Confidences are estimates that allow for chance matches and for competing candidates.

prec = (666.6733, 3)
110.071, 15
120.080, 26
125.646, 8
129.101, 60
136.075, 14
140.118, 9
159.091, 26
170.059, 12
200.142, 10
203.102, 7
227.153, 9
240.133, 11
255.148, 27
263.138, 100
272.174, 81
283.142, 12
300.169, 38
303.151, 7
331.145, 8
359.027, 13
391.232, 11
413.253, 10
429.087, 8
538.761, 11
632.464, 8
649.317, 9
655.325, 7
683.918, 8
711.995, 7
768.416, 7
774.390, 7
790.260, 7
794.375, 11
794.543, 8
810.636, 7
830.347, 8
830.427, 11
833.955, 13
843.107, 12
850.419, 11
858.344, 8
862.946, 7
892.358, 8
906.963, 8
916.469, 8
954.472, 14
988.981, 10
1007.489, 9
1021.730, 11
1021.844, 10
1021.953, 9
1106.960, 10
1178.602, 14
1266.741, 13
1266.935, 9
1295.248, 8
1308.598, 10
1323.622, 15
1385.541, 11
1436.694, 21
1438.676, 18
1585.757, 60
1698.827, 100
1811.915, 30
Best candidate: WLLFEMSKNSLEEKPF
Confidence: high, 99%
Modifications: none
Molecular formula: C94H140N20O26S
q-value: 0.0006
Order not shown by the fragments: S7-L11, P15-F16
Matched peaks:
120.080	immonium F
159.091	immonium W
263.138	y2+
272.174	a2+
300.169	b2+
391.232	y3+
413.253	b3+
649.317	y5+
655.325	y11++
1178.602	y10+
1438.676	y12+
1585.757	y13+
1698.827	y14+
1811.915	y15+

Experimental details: Biological source: Bos taurus. Immunopeptidomics of Theileria parva-infected bovine lymphocyte cell lines with defined BoLA genotypes, to identify parasite peptides presented by BoLA-I and BoLA-DR as candidate T-cell antigens. These runs hold BoLA-DR (ILA-21) eluted peptides from individual cell lines, split into pooled odd and even HPLC fractions. The samples were not digested with a protease.